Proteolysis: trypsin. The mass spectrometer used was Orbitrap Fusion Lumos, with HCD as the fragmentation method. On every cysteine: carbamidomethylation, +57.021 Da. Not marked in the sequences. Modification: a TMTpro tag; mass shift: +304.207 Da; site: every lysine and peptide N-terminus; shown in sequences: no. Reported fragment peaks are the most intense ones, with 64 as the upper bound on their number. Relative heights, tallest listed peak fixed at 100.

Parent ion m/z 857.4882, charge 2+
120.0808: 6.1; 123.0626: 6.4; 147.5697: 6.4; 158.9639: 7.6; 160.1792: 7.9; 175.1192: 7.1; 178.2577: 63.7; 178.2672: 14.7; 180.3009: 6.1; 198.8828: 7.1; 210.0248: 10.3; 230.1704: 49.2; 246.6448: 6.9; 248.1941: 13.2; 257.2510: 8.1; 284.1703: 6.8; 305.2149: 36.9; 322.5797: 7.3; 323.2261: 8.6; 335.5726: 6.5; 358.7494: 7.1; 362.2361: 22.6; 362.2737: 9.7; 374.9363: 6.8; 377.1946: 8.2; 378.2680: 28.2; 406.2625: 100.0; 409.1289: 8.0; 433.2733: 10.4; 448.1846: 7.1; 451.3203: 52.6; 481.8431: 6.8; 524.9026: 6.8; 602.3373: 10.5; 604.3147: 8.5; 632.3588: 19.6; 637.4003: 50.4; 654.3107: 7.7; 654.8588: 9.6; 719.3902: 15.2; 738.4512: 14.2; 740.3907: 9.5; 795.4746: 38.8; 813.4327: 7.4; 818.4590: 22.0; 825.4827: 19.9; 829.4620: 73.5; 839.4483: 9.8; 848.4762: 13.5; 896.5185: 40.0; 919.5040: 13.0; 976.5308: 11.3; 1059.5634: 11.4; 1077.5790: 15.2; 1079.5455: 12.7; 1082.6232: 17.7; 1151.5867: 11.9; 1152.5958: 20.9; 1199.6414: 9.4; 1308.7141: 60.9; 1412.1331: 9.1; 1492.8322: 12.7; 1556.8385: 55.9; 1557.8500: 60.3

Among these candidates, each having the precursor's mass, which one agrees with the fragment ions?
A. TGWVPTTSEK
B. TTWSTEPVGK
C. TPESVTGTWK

Choice C (TPESVTGTWK).

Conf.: secure
Fragment annotation:
| m/z | ion |
|---|---|
| 451.3203 | y1 |
| 637.4003 | y2 |
| 738.4512 | y3 |
| 795.4746 | y4 |
| 896.5185 | y5 |
| 1082.6232 | y7 |
| 1308.7141 | y9 |
| 654.8588 | y9^2+ |
| 406.2625 | b1 |
| 632.3588 | b3 |
| 719.3902 | b4 |
| 818.4590 | b5 |
| 919.5040 | b6 |
| 976.5308 | b7 |
| 1077.5790 | b8 |
| 1059.5634 | b8-H2O |
| 378.2680 | a1 |
| 848.4762 | prec-H2O^2+ |
| 305.2149 | whole tag |